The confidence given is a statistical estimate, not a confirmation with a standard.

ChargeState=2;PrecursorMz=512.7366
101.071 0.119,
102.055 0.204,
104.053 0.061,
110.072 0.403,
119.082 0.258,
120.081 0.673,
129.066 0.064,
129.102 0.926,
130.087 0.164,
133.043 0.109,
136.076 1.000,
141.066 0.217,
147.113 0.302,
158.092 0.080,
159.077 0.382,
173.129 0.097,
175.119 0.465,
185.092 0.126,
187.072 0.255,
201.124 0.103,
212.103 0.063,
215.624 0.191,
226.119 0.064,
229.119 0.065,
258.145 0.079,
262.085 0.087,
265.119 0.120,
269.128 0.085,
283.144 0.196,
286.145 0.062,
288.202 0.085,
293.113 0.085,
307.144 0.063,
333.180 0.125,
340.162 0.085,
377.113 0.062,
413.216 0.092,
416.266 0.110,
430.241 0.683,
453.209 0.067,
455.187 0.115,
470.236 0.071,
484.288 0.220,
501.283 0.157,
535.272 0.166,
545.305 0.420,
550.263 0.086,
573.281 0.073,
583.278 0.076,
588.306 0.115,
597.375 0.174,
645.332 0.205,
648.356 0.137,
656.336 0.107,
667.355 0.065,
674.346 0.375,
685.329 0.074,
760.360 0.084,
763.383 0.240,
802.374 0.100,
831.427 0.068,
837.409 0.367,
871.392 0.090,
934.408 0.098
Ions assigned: 129.102 -> y1-18, 130.087 -> y1-17, 133.043 -> Imm-C(cam), 147.113 -> y1, 262.085 -> b2, 377.113 -> b3, 453.209 -> y8-18(2+), 535.272 -> y5, 648.356 -> y6, 763.383 -> y7
Possible identities:
#1 TC(cam)DLSDSVK (confidence 90%)
Elemental formula: C40H69N11O18S
Precursor mass error: +4.3 ppm
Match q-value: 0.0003

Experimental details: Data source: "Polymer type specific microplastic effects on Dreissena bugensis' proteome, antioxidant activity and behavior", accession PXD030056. organism=Dreissena rostriformis bugensis. Experimental condition: material: digestive gland. Protein cleavage by trypsin. Acquired on Q Exactive HF-X.